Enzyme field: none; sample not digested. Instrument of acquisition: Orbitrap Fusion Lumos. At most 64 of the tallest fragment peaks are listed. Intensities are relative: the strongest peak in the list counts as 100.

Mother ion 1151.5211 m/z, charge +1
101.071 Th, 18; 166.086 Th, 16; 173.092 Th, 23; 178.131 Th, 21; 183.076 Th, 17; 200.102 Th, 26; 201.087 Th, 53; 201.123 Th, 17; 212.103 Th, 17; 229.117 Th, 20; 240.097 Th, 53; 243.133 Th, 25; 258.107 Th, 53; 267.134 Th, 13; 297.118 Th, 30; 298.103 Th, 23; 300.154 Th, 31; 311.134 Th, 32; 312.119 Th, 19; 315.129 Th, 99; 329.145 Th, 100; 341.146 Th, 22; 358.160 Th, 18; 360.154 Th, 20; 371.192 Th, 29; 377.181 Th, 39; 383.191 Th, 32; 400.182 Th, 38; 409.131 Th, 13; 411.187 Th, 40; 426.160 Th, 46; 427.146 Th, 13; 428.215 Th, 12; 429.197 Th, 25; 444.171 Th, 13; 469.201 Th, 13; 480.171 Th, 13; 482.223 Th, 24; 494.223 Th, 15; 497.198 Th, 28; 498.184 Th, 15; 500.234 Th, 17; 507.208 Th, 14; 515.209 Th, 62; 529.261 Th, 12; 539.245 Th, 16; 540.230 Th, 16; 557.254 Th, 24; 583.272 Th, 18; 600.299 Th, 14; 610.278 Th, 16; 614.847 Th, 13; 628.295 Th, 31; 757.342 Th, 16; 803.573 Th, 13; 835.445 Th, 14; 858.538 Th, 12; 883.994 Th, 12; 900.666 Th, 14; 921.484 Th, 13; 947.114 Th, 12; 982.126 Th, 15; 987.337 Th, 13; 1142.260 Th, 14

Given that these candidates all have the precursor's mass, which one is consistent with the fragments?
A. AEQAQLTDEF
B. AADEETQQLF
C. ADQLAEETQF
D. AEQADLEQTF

Final answer: D, AEQADLEQTF.

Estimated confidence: almost certain, 99%
Ion assignments:
ion	m/z
Imm-Q	101.071
y1	166.086
a2	173.092
b2	201.087
y2	267.134
internal ADL	300.154
internal QAD	315.129
b3	329.145
internal DLE	358.160
internal LEQ	371.192
y3-H2O	377.181
b4	400.182
internal QADL	428.215
internal ADLE	429.197
internal EQAD	444.171
b5-H2O	497.198
b5-NH3	498.184
b5	515.209
a6	600.299
b6-H2O	610.278
b6	628.295
b7	757.342